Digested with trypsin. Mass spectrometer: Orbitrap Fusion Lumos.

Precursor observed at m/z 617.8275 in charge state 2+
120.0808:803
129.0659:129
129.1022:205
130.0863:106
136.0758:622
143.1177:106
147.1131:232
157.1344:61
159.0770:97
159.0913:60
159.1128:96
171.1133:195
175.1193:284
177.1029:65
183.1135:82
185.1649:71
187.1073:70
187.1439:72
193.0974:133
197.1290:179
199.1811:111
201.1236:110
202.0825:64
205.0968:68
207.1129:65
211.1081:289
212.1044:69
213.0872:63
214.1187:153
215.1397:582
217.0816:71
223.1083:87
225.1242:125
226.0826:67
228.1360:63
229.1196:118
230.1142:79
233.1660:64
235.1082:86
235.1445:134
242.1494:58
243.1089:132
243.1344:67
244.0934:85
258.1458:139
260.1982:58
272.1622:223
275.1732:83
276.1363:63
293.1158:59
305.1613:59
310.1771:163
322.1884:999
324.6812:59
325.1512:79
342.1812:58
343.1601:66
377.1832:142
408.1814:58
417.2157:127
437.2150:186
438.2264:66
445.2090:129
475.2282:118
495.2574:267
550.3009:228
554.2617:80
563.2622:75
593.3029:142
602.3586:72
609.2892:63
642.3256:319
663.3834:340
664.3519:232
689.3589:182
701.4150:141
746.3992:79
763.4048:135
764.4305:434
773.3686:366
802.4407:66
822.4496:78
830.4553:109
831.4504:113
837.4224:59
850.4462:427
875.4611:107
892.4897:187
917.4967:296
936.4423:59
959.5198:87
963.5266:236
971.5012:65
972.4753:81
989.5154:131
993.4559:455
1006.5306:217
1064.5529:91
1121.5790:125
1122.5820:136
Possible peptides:
  (ac)-SVNQTLLDFR (prob. 0.99)
Modified residues: acetylation on the N-terminus | Theoretical neutral mass: 1233.6354 Da | Precursor mass error: +4.1 ppm | Explained intensity: 32% | Cleavages seen: 8 of 9 | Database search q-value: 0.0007 | Precursor neutral mass: 1233.640 Da | Residues whose order the peaks leave open: S1-V2
Peak assignments:
imm F 120.0808
y1 175.1193
a2 201.1236
b2-H2O 211.1081
b2 229.1196
y2-NH3 305.1613
y2 322.1884
b3-H2O 325.1512
b3 343.1601
y3 437.2150
y8-NH3^2+ 495.2574
y4 550.3009
b5-H2O 554.2617
y5 663.3834
y6 764.4305
y7-NH3 875.4611
y7 892.4897
y8-NH3 989.5154
y8 1006.5306